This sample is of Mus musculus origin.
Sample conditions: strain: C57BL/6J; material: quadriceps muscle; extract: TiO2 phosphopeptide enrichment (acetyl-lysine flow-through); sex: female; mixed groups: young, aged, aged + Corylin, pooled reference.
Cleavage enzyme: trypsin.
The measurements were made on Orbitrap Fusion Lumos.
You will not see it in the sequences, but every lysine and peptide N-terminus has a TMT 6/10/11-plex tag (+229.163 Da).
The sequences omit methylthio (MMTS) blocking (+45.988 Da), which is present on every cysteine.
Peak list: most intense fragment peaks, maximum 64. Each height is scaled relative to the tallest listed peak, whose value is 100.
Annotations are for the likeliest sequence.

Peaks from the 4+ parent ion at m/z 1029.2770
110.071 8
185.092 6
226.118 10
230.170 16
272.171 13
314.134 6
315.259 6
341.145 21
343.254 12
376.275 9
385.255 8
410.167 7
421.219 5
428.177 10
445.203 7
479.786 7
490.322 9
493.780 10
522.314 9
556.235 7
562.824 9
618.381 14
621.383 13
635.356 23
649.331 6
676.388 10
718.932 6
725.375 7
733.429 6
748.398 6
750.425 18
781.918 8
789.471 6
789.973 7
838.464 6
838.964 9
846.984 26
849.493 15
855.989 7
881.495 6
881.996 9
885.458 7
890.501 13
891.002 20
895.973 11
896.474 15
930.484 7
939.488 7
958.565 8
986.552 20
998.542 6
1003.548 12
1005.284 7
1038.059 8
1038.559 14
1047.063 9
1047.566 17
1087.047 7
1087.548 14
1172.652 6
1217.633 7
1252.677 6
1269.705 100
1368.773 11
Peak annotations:
272.171 y(2) +PR
385.255 y(3) +L
522.314 y(4) +H
621.383 y(5) +V
750.425 y(6) +E
849.493 y(7) +V
986.552 y(8) +H
493.780 y(8)++
1172.652 y(10) +SV
1269.705 y(11) +P
635.356 y(11)++
1368.773 y(12) +V
343.254 b(1) +L
490.322 b(2) +F
618.381 b(3) +Q
958.565 b(6) +PSR
479.786 b(6)++
725.375 b(10)++
781.918 b(11)++ +L
838.464 b(12)++ +L
895.973 b(13)++ +D
939.488 b(14)++ +S
1252.677 y(11)-NH3
562.824 b(8)-H3PO4++
676.388 b(10)-H3PO4++
789.471 b(12)-H3PO4++
846.984 b(13)-H3PO4++
890.501 b(14)-H3PO4++
930.484 b(14)-H2O++
1003.548 b(16)-H3PO4++
1047.063 b(17)-H3PO4++
1087.047 b(17)-H2O++
1087.548 b(17)-NH3++
315.259 a(1)
185.092 PS internal
226.118 QP internal
314.134 SPE internal
341.145 PQD internal
421.219 PSVH internal
428.177 SPQD internal
556.235 PQDSQ internal
649.331 PSVHVE internal
110.071 Imm-H
230.170 intact tag
789.973 b(12)-H3PO4++ M+1
838.964 b(12)++ M+1
891.002 b(14)-H3PO4++ M+1
896.474 b(13)++ M+1
1047.566 b(17)-H3PO4++ M+1
Likeliest peptide: LFQPSRPS[+79.9663]LNLLDSPESPQDSQVPSVHVEVHLPR
Conf.: 0.98
Competing matches: none in contention
Formula: C176[13C]4H287N49[15N]O58P | Calculated monoisotopic mass: 4113.0887 Da | Explained intensity: 85% | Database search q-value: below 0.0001 | From protein: Phosphorylase b kinase regulatory subunit alpha, skeletal muscle isoform (Phka1, P18826) | Position in protein: 723-756 | Precursor neutral mass: 4113.079 Da